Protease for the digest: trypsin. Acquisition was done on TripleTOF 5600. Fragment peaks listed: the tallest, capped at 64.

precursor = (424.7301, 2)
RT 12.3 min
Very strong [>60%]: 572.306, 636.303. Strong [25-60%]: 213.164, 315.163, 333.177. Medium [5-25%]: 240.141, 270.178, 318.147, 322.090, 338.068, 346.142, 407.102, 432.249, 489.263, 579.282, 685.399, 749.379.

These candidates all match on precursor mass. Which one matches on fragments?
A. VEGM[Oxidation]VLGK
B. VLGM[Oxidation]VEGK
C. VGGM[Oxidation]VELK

B

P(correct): 99%
Assigned peaks:
333.177,y3 +EGK
432.249,y4 +V
579.282,y5 +M[Oxidation]
636.303,y6 +G
749.379,y7 +L
213.164,b2 +VL
270.178,b3 +G
315.163,y3-H2O
572.306,y6-CH4SO
318.147,int(LGM[Oxidation])